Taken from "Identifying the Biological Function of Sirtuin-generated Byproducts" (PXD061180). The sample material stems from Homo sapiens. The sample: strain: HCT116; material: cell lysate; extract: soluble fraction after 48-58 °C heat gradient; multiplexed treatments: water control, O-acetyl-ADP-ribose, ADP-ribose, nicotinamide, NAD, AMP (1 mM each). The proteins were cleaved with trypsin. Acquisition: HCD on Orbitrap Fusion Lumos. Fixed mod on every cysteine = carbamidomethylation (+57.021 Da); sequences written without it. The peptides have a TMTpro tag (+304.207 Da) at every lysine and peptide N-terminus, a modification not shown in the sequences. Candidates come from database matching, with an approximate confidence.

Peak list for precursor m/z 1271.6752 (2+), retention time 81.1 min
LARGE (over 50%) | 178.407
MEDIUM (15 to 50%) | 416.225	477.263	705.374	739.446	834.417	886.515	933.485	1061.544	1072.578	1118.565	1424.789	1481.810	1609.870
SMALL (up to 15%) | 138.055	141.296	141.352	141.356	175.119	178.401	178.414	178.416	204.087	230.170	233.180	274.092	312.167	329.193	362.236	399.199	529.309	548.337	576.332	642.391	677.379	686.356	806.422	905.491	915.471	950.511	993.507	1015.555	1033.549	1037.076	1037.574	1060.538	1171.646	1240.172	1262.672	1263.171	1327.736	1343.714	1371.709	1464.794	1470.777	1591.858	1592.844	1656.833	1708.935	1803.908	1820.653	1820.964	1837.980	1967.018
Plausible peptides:
1) GDVEEVQGPGVVGEFPIISPGR (confidence 0.99)
Formula: C107[13C]7H181N27[15N]2O36
Theoretical neutral mass: 2541.3400 Da
Matched intensity: 75%
Bond coverage: 19 of 21
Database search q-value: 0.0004
Organism: Homo sapiens
Residues the ladder does not order: G10-V11, P20-G21
Peak assignments: y1 (175.119), y3 (329.193), y4 (416.225), y5 (529.309), y6 (642.391), y7 (739.446), y8 (886.515), y9 (1015.555), y10 (1072.578), y11 (1171.646), y13 (1327.736), y14 (1424.789), y15 (1481.810), y16 (1609.870), y17 (1708.935), y18 (1837.980), y19 (1967.018), y20++ (1033.549), b1 (362.236), b2 (477.263), b3 (576.332), b4 (705.374), b5 (834.417), b6 (933.485), b7 (1061.544), b8 (1118.565), b11 (1371.709), b12 (1470.777), b14 (1656.833), b15 (1803.908), y3-NH3 (312.167), y4-NH3 (399.199), y15-NH3 (1464.794), y16-H2O (1591.858), y16-NH3 (1592.844), y18-NH3 (1820.964), b6-H2O (915.471), a3 (548.337), a4 (677.379), a5 (806.422), a6 (905.491), a11 (1343.714), p-H2O++ (1262.672), p-NH3++ (1263.171)